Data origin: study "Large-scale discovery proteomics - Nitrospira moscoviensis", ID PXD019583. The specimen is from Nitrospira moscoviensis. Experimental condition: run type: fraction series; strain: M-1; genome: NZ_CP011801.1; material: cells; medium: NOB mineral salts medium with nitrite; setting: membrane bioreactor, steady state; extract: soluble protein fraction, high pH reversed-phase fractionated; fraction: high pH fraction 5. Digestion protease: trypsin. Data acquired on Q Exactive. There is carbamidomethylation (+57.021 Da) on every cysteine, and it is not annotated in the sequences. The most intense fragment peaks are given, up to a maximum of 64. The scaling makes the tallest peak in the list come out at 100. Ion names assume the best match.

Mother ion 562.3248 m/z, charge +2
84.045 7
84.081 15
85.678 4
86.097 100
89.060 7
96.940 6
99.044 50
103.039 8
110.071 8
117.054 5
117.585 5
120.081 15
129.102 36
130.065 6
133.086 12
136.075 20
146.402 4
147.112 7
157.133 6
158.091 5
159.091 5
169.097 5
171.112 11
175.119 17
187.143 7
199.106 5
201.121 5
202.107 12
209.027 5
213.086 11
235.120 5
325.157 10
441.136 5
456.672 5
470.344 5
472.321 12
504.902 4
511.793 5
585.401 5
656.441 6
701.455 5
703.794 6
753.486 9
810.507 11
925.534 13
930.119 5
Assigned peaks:
* 175.119 = y1 +R
* 472.321 = y4 +ALL
* 585.401 = y5 +L
* 656.441 = y6 +A
* 753.486 = y7 +P
* 810.507 = y8 +G
* 925.534 = y9 +D
* 511.793 = y10(2+) +P
* 199.106 = b2 +TP
* 158.091 = y1-17
* 171.112 = a2
* 86.097 = imm L/I
Candidates:
1. TPDGPALALLR, probability 0.99
Calculated mass: 1122.6397 Da | Matched intensity: 38% | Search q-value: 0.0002 | From protein: Xre family DNA binding protein (NITMOv2_0748, A0A0K2G8J6) | Residues: 71-81 | Residues the ladder does not order: A8-L10